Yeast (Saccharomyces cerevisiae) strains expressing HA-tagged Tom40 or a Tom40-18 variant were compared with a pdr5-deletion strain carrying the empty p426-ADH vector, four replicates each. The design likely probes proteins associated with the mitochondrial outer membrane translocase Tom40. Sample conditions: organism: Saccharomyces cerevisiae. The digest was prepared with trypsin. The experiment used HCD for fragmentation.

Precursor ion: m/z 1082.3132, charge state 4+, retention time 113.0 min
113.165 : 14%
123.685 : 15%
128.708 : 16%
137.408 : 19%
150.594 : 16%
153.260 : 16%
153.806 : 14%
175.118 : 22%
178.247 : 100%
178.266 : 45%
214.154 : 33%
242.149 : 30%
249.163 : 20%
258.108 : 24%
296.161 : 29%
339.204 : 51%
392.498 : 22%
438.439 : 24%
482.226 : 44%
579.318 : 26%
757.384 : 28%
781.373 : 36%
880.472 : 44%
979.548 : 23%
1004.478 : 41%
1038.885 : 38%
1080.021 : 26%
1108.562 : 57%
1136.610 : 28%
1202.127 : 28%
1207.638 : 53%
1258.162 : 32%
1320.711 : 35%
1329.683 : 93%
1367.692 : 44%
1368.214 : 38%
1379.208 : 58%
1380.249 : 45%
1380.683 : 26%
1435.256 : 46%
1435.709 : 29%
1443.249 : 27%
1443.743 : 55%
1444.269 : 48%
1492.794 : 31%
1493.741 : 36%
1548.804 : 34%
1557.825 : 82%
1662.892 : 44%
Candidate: QLAADYLNDPIQVQVGSLELSASHNITQIVEVVSDFEKR
Estimated confidence: 90%
Modifications: none
Molecular formula: C190H305N51O64
Theoretical neutral mass: 4325.2179 Da
Error: +1.3 ppm
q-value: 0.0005
Fragment assignments: y1 at 175.12, a2 at 214.15, b2 at 242.15, int. AAD at 258.11, b3-NH3 at 296.16, int. PIQ at 339.20, b5-NH3 at 482.23, y4 at 579.32, b7-H2O at 757.38, y6 at 781.37, y15-NH3 2+ at 880.47, b9 at 1004.48, y9 at 1108.56, y20 2+ at 1136.61, y10 at 1207.64, y11 at 1320.71, y24 2+ at 1329.68, y25 2+ at 1379.21, b26-NH3 2+ at 1380.68, y26 2+ at 1443.25, y26 2+ isotope at 1443.74, y27 2+ at 1492.79, y14 at 1662.89